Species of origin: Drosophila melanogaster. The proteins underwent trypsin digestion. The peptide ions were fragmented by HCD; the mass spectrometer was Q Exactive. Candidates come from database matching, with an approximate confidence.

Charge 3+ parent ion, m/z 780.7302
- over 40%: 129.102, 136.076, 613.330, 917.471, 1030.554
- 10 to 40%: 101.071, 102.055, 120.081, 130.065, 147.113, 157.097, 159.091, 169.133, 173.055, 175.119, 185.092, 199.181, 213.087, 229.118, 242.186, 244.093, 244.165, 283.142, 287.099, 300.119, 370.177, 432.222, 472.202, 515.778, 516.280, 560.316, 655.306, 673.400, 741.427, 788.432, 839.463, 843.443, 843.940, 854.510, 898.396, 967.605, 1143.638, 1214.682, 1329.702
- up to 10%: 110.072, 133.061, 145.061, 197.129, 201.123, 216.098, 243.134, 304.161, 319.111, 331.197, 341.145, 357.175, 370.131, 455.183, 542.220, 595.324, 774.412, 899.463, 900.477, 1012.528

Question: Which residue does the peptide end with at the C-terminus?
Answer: That is arginine (R).

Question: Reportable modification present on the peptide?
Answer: None to report.

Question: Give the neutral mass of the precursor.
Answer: 2339.169 Da, the result of (m/z minus 1.00728) times 3.

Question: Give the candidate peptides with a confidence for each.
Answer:
- SPDQNIDQLDALLEDLKQER - high

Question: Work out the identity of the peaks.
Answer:
175.119 → y1
304.161 → y2
432.222 → y3
560.316 → y4
673.400 → y5
788.432 → y6
917.471 → y7
1030.554 → y8
515.778 → y8 2+
1143.638 → y9
1214.682 → y10
1329.702 → y11
843.443 → y14 2+
185.092 → b2
300.119 → b3
542.220 → b5
655.306 → b6
898.396 → b8
899.463 → y7-H2O
157.097 → a2
341.145 → internal-PDQ
357.175 → internal-IDQ
472.202 → internal-DQLD
101.071 → immonium Q
102.055 → immonium E
516.280 → y8 2+ isotope
843.940 → y14 2+ isotope

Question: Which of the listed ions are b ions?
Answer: b2, b3, b5, b6 and b8.

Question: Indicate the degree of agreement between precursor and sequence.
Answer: The expected m/z is 780.7274, making the error +3.5 ppm.

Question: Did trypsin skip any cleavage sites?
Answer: Missed sites: 1, after K17.

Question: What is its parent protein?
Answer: Uncharacterized protein, isoform C (Dmel\CG8547, Q0E980), residues 51 to 70 (other genes whose proteins hold it: 1).